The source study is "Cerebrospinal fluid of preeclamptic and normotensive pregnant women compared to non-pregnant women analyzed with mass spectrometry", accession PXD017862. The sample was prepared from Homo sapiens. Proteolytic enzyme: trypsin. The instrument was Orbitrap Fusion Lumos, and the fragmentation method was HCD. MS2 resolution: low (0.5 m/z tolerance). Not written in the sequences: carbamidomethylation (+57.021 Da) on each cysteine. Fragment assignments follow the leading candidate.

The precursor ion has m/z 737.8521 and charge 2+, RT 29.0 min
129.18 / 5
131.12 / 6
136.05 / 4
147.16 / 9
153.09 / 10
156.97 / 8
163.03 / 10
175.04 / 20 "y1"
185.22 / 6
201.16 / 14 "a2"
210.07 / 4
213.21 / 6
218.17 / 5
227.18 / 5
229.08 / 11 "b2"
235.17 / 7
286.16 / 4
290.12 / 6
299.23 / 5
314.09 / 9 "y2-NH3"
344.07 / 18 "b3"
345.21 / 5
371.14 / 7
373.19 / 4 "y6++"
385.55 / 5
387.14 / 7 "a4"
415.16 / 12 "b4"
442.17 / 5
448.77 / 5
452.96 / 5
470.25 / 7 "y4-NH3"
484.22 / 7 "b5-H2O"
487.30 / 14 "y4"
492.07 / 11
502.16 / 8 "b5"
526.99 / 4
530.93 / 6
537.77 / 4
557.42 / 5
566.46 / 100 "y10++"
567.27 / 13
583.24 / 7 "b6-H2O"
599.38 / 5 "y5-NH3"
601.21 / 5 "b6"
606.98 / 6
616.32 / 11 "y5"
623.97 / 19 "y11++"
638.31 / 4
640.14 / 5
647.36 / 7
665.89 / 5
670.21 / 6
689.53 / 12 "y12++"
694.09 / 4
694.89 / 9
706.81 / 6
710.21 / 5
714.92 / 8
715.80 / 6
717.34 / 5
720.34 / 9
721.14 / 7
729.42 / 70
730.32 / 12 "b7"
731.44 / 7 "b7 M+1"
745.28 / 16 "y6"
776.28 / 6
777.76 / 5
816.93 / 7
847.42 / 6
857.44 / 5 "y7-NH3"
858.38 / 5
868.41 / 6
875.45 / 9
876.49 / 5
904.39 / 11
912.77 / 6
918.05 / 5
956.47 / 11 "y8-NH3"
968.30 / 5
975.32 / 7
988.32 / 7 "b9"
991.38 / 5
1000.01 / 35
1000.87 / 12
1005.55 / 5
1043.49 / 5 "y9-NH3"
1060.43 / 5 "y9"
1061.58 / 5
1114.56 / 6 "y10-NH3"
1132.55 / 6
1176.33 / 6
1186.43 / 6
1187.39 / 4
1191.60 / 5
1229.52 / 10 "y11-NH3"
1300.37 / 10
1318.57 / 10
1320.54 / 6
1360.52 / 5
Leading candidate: PMDASVEEEGVRR
Assignment confidence: near certain, 99%
Modified residues: none
Elemental formula: C59H99N19O23S
Calculated monoisotopic mass: 1473.6882 Da
Intensity explained: 41%
Cleavages seen: 10 of 12
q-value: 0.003
Protein's organism: Homo sapiens
Observed mass: 1473.690 Da
Stretches of unproven order: G10-R12